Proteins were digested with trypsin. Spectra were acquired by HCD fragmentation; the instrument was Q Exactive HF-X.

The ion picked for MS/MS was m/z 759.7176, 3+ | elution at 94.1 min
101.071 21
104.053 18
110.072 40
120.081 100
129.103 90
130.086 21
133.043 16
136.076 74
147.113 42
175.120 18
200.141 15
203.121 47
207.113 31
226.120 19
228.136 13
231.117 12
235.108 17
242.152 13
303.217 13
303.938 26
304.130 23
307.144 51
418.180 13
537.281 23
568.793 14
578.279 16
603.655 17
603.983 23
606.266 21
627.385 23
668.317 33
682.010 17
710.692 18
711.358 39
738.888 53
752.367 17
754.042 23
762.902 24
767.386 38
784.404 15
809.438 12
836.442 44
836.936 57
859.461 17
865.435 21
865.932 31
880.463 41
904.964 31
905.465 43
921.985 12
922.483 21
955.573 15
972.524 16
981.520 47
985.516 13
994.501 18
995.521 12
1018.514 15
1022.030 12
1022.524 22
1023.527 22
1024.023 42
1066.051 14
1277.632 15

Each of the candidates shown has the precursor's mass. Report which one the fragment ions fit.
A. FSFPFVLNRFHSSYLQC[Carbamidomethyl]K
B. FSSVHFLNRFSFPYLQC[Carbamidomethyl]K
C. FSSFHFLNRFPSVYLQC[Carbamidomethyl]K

(C)
Ion matches (b and y): 7 for A, 7 for B and 13 for C.

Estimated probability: 99%
Ion assignments: 101.071 immonium Q, 110.072 immonium H, 120.081 immonium F, 129.103 y1-H2O, 130.086 y1-NH3, 133.043 immonium C(cam), 136.076 immonium Y, 147.113 y1, 207.113 a2, 235.108 b2, 304.130 b3-H2O, 307.144 y2, 418.180 y3-NH3, 568.793 b9^2+, 606.266 b5, 710.692 y17^3+, 711.358 y5, 754.042 precursor-NH3^3+, 762.902 y12^2+, 836.442 y13^2+, 836.936 y13^2+ isotope, 865.435 b14^2+, 865.932 b14^2+ isotope, 904.964 y14^2+, 905.465 y14^2+ isotope, 921.985 b15^2+, 922.483 b15^2+ isotope, 994.501 y8, 1022.030 y16^2+, 1022.524 y16^2+ isotope